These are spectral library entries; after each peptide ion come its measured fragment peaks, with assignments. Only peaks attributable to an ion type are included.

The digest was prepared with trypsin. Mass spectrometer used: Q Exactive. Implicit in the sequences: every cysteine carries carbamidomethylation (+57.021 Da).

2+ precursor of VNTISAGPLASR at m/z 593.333
1. 972.55=252 <y10>
2. 871.50=239 <y9>
3. 758.42=1000 <y8>
4. 671.38=228 <y7>
5. 600.35=326 <y6>
6. 543.33=136 <y5>
7. 410.24=53 <b4-H2O>
8. 339.20=38 <AGPL internal>
9. 333.19=43 <y3>
10. 315.17=255 <b3>
11. 297.16=244 <b3-H2O>
12. 262.15=41 <y2>
13. 226.12=37 <AGP internal>
14. 216.10=91 <NT internal>
15. 215.14=83 <TI internal>
16. 214.12=287 <b2>
17. 201.12=66 <IS internal>
18. 198.09=60 <NT-H2O internal>
19. 197.13=39 <TI-H2O internal>
20. 197.09=66 <b2-NH3>
21. 187.14=109 <TI-CO internal>
22. 183.11=43 <IS-H2O internal>
23. 175.12=110 <y1>
Confidence: secure

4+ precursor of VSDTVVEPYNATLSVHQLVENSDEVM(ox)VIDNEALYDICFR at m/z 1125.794
1. 1628.79=247 <y13 13C>
2. 1627.78=185 <y13>
3. 1528.71=574 <y12>
4. 1415.63=885 <y11>
5. 1187.56=420 <y9 13C>
6. 1186.56=297 <y9>
7. 1169.53=220 <y9-NH3>
8. 1057.51=742 <y8>
9. 1040.49=172 <y8-NH3>
10. 986.48=683 <y7>
11. 873.39=1000 <y6>
12. 730.37=376 <b7>
13. 710.33=690 <y5>
14. 601.32=238 <b6>
15. 595.30=583 <y4>
16. 502.25=663 <b5>
17. 484.24=558 <b5-H2O>
18. 482.22=676 <y3>
19. 474.26=287 <a5>
20. 403.18=662 <b4>
21. 385.17=692 <b4-H2O>
22. 322.19=244 <y2>
23. 304.11=280 <SDT internal>
24. 302.13=182 <b3>
25. 286.10=250 <SDT-H2O internal>
26. 229.12=250 <VE internal>
27. 201.12=319 <TV internal>
28. 183.11=164 <TV-H2O internal>
29. 175.12=297 <y1>
Confidence: secure

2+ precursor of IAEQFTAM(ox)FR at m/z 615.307
1. 1116.53=282 <y9>
2. 1045.47=308 <y8>
3. 981.48=549 <y8-CH4SO>
4. 916.43=327 <y7>
5. 899.40=124 <y7-NH3>
6. 852.44=523 <y7-CH4SO>
7. 788.38=920 <y6>
8. 724.38=892 <y6-CH4SO>
9. 641.31=875 <y5>
10. 577.31=529 <y5-CH4SO>
11. 540.26=473 <y4>
12. 469.22=212 <y3>
13. 405.22=62 <y3-CH4SO>
14. 329.15=353 <AEQ internal>
15. 322.19=465 <y2>
16. 314.17=224 <b3>
17. 305.16=129 <y2-NH3>
18. 258.11=289 <EQ internal>
19. 249.12=121 <FT internal>
20. 240.10=426 <EQ-H2O internal>
21. 231.11=143 <FT-H2O internal>
22. 201.09=348 <AE internal>
23. 185.13=1000 <b2>
24. 175.12=614 <y1>
25. 173.09=229 <TA internal>
26. 158.09=65 <y1-NH3>
27. 157.13=776 <a2>
Confidence: secure